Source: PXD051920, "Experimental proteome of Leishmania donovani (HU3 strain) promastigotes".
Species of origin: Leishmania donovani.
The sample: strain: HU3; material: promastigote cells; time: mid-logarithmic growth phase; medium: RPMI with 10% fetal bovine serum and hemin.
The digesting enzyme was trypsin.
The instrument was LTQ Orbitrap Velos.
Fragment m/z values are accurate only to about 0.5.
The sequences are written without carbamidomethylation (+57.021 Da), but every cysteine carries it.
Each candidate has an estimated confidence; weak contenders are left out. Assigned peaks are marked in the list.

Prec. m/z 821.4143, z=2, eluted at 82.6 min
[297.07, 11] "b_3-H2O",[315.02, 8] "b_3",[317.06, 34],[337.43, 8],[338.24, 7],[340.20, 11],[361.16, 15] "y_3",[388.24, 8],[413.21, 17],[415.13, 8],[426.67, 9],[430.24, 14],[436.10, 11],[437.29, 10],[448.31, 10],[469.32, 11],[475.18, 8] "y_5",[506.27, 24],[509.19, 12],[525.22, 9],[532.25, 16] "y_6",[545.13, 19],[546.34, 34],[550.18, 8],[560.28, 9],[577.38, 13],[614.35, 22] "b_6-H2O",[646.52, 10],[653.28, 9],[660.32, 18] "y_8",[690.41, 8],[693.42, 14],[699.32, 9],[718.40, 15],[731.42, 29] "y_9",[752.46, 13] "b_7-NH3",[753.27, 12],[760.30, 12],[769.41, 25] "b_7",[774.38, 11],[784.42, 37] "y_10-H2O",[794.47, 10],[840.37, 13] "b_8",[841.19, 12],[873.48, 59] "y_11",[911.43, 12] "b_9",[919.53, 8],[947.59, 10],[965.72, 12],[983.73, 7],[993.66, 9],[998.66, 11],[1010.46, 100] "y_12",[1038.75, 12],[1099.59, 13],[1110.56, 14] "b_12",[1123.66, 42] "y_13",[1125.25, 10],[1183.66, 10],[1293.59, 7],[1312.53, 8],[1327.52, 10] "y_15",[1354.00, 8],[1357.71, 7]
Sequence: NTVGFLHAAAGAGGGGER (0.99)
Modified residues: none; Intensity explained: 46%; Residues whose order the peaks leave open: N1-V3, G4-F5, G11-A12, G16-R18